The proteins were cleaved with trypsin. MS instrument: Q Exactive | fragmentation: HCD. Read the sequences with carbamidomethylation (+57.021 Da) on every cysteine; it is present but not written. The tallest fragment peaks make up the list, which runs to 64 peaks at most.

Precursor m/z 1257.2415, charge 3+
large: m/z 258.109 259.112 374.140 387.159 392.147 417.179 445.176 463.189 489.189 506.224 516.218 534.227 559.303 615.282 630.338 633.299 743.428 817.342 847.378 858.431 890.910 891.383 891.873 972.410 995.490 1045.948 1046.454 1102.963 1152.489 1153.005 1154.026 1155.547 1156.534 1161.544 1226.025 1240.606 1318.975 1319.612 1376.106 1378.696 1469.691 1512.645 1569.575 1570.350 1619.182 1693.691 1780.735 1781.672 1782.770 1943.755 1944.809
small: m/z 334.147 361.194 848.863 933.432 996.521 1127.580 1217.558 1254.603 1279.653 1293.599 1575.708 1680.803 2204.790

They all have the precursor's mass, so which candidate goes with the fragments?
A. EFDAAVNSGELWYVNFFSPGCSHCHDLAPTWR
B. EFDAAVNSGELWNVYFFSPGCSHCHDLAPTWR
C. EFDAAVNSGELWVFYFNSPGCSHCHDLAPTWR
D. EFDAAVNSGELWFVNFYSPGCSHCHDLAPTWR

The peptide is EFDAAVNSGELWFVNFYSPGCSHCHDLAPTWR (D). The matched b and y ions number 16 for A, 16 for B, 17 for C and 20 for D.

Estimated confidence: 99%
Fragment matches: y2 = 361.194 | y4 = 559.303 | y5 = 630.338 | y6 = 743.428 | y7 = 858.431 | y8 = 995.490 | y9 = 1155.547 | y14^2 = 847.378 | y15 = 1780.735 | y16^2 = 972.410 | y17^2 = 1045.948 | y18^2 = 1102.963 | y19^2 = 1152.489 | y20^2 = 1226.025 | b3 = 392.147 | b4 = 463.189 | b5 = 534.227 | b6 = 633.299 | b9 = 891.383 | b12 = 1319.612 | b2-H2O = 259.112 | b3-H2O = 374.140 | b4-H2O = 445.176 | b5-H2O = 516.218 | b6-H2O = 615.282 | b8-NH3 = 817.342 | a5 = 506.224 | DAA internal = 258.109 | y17^2 isotope = 1046.454